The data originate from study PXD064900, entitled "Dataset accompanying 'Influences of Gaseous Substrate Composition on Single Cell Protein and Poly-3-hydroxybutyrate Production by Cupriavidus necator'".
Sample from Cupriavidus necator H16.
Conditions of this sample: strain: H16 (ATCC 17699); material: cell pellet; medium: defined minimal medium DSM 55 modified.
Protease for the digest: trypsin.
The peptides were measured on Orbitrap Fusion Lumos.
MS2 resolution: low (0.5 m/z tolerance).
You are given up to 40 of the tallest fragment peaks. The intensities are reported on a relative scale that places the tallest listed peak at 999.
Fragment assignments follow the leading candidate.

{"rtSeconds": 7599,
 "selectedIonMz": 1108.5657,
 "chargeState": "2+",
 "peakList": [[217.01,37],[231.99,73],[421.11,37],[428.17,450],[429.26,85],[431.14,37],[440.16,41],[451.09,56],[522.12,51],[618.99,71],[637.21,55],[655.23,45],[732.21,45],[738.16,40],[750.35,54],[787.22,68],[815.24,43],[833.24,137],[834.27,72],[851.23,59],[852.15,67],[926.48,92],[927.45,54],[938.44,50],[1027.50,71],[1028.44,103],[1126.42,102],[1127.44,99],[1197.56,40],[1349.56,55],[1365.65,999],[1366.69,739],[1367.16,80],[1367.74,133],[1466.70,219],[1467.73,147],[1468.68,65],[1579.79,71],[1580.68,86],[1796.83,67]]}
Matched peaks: 231.99 is y2 | 428.17 is y4 | 655.23 is y6 | 926.48 is y9 | 1027.50 is y10 | 1126.42 is y11 | 1197.56 is y12 | 1365.65 is y14 | 1466.70 is y15 | 1579.79 is y16 | 421.11 is b4 | 522.12 is b5 | 851.23 is b8 | 750.35 is y7-H2O | 618.99 is b6-H2O | 732.21 is b7-H2O | 833.24 is b8-H2O | 429.26 is y4 M+1 | 834.27 is b8-H2O M+1 | 927.45 is y9 M+1 | 1366.69 is y14 M+1 | 1467.73 is y15 M+1 | 1580.68 is y16 M+1
Best match: DASM[+15.9949]TDLTPAAVTGTLNIPVGR (confidence 0.99)
Modifications: oxidation on M4
Theoretical neutral mass: 2215.1154 Da
Backbone bonds with an ion: 12 of 21
Protein match: Aspartate-semialdehyde dehydrogenase (asd, Q0K8H1)
Protein positions: 319-340
Taxon: Cupriavidus necator
Order not fixed by the main ion series: D1-M4, P9-A10, G14-L16, N17-I18, P19-V20, G21-R22